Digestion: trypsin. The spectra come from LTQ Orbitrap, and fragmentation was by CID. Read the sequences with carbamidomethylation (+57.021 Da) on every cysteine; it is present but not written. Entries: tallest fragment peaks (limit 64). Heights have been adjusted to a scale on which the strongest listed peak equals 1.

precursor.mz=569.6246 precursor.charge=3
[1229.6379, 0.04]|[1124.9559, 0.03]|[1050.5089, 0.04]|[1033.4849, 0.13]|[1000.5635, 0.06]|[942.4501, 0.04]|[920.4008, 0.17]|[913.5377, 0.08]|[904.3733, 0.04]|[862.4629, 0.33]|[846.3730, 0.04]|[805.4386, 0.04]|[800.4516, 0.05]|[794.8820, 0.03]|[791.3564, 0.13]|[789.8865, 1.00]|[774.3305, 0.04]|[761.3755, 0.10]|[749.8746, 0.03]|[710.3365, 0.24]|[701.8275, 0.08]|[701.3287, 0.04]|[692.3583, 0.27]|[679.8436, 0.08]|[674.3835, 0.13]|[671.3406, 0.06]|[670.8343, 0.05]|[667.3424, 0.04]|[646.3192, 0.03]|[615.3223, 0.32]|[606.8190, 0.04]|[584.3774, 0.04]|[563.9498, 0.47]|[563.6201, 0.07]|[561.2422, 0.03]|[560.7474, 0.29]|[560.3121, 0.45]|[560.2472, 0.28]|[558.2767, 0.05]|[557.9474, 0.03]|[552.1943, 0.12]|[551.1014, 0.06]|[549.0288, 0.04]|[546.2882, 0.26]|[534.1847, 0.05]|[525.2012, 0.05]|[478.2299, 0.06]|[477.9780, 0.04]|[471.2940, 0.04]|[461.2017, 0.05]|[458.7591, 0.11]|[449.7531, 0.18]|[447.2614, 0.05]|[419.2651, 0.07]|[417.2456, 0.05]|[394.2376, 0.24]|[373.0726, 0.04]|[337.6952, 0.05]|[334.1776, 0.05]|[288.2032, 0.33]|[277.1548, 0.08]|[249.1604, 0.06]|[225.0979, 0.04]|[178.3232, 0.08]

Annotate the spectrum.
y2 +IR 288.2032, y3 +E 417.2456, y4 +E 546.2882, y5 +K 674.3835, y5^2 337.6952, y6^2 +L 394.2376, y7^2 +E 458.7591, y10 +PTD 1229.6379, y10^2 615.3223, y11^2 +E 679.8436, y12^2 +Y 761.3755, y13^2 +G 789.8865, b4 478.2299, b7 +PTD 791.3564, b8 +E 920.4008, b9 +L 1033.4849, b12^2 +KEE 710.3365, y7-H2O^2 449.7531, y11-H2O^2 670.8343, b4-NH3 461.2017, b7-NH3 774.3305, b12-H2O^2 701.3287, b12-NH3^2 701.8275, parent-H2O^3 563.6201, parent-NH3^3 563.9498, y11-H2O^2+i 671.3406

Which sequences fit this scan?
KGYEPTDELKEEIR
How sure: almost certain

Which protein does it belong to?
Putative long chain fatty acid-CoA ligase VraA (acsA, A0A8G2HXY4), residues 504 to 517 (other genes whose proteins hold it: 3).

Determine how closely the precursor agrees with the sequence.
theoretical_mz=569.6247; error=-0.2 ppm.

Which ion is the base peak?
m/z 789.8865 is due to y13^2, that is, the last 13 residues (GYEPTDELKEEIR), charge 2+.

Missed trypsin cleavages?
2 in total, after K1 and K10.